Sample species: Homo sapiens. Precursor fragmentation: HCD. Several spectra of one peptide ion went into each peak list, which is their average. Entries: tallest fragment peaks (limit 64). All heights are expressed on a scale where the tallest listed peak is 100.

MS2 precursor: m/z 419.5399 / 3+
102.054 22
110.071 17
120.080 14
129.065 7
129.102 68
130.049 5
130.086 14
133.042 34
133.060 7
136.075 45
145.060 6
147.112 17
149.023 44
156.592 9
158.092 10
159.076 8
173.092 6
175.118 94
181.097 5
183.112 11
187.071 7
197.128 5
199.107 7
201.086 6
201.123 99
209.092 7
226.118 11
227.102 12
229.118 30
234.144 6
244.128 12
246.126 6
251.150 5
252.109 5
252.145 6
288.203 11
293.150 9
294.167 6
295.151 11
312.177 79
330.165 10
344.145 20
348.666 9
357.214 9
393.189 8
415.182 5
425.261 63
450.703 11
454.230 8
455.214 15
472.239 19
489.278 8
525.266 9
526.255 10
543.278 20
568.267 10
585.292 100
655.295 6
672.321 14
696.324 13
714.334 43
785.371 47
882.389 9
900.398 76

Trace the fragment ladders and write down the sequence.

The precursor ion at m/z 419.5399 carries charge 3+, so its neutral mass is 1255.598 Da.

We read the y series from the C-terminus, starting from water plus a proton (19.018):
y1 175.118: +156.100 = R
y2 312.177: +137.059 = H
y3 425.261: +113.084 = L/I
y? 585.292: +160.031 = tentatively C + G, order unknown
y? 714.334: +129.042 = E
y? 785.371: +71.037 = A
y? 900.398: +115.027 = D
Taking the last y ion from MH+ leaves 356.21 = residues not identified by this step

b series, read from the N-terminus, beginning at a proton (1.007):
b2 244.128: +243.121 = tentatively D + K, or G + W, or R + S, order unknown
b3 357.214: +113.086 = L/I
b4 472.239: +115.025 = D
b5 543.278: +71.039 = A
b6 672.321: +129.043 = E

Putting the steps together: [gap 243.121]LDAE[gap 160.031]LHR. This is not a full sequence. Read L as L or I.

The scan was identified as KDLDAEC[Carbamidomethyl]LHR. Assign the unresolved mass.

243.121 Da is KD, whose residues add up to 243.122.
160.031 Da is C[Carbamidomethyl], whose residues add up to 160.031.
The peptide's calculated mass is 1255.598 Da.

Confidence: 99%
Fragment matches:
585.29  y4
201.12  internal DL-CO
175.12  y1
312.18  y2
900.40  y7
425.26  y3
785.37  y6
714.33  y5
133.04  immonium C(cam)
229.12  internal DL
102.05  immonium E
543.28  b5
344.15  internal DLD
472.24  b4
110.07  immonium H
455.21  b4-NH3
672.32  b6
696.32  y5-H2O
244.13  b2
227.10  b2-NH3
226.12  b2-H2O
450.70  y7 2+
295.15  y2-NH3
526.26  b5-NH3
158.09  y1-NH3
568.27  y4-NH3
156.59  y2 2+
293.15  y4 2+
882.39  y7-H2O
357.21  b3
525.27  b5-H2O
348.67  y5-H2O 2+
159.08  internal DA-CO
393.19  y6 2+
454.23  b4-H2O
187.07  internal DA
173.09  internal AE-CO
201.09  internal AE
294.17  y2-H2O
655.30  b6-NH3
251.15  internal LH
415.18  internal DLDA